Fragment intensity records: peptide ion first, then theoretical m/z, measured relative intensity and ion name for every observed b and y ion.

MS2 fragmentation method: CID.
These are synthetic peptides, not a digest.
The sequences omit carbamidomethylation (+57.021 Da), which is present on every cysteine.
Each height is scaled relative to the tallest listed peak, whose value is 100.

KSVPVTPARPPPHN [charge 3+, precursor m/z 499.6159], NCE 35
216.134  3 (b(2))
270.120  3 (y(2))
281.143  1 (y(5)(2+))
306.689  2 (b(6)(2+))
315.203  6 (b(3))
367.172  2 (y(3))
394.712  6 (y(7)(2+))
412.255  1 (b(4))
443.238  12 (y(8)(2+))
464.225  3 (y(4))
468.785  12 (b(9)(2+))
493.762  74 (y(9)(2+))
511.324  3 (b(5))
517.311  6 (b(10)(2+))
543.296  1 (y(10)(2+))
561.278  15 (y(5))
565.838  4 (b(11)(2+))
591.823  100 (y(11)(2+))
612.372  3 (b(6))
614.364  16 (b(12)(2+))
641.357  19 (y(12)(2+))
682.893  16 (b(13)(2+))
684.873  79 (y(13)(2+))
717.379  1 (y(6))
885.469  16 (y(8))
986.517  5 (y(9))

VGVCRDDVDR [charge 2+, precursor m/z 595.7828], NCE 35
175.119  20 (y(1))
256.166  1 (b(3))
290.146  3 (y(2))
310.138  1 (y(5)(2+))
388.188  3 (y(6)(2+))
389.214  62 (y(3))
401.679  1 (b(7)(2+))
416.196  1 (b(4))
468.204  3 (y(7)(2+))
504.241  33 (y(4))
508.727  2 (b(9)(2+))
517.738  4 (y(8)(2+))
546.249  5 (y(9)(2+))
572.297  7 (b(5))
619.268  9 (y(5))
687.324  37 (b(6))
802.351  100 (b(7))
901.420  11 (b(8))
1016.447  98 (b(9))
1034.468  9 (y(8))

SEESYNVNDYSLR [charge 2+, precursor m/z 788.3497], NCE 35
288.203  4 (y(2))
346.124  7 (b(3))
375.235  17 (y(3))
433.157  6 (b(4))
490.743  1 (y(8)(2+))
538.298  17 (y(4))
572.275  2 (y(9)(2+))
596.220  7 (b(5))
615.791  2 (y(10)(2+))
653.325  17 (y(5))
680.312  19 (y(11)(2+))
710.263  7 (b(6))
744.834  3 (y(12)(2+))
767.368  100 (y(6))
809.331  20 (b(7))
866.437  31 (y(7))
923.374  3 (b(8))
980.480  67 (y(8))
1038.401  7 (b(9))
1143.543  19 (y(9))
1201.464  7 (b(10))
1230.575  21 (y(10))
1288.496  2 (b(11))
1359.618  5 (y(11))
1401.580  3 (b(12))

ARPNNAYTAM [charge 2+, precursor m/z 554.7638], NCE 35
221.095  14 (y(2))
228.146  7 (b(2))
277.146  3 (b(5)(2+))
312.664  3 (b(6)(2+))
322.143  12 (y(3))
394.196  2 (b(7)(2+))
439.241  2 (b(4))
444.720  17 (b(8)(2+))
480.238  100 (b(9)(2+))
485.206  10 (y(4))
519.245  3 (y(9)(2+))
624.321  11 (b(6))
670.286  1 (y(6))
787.385  30 (b(7))
881.382  16 (y(8))
888.432  28 (b(8))
959.469  27 (b(9))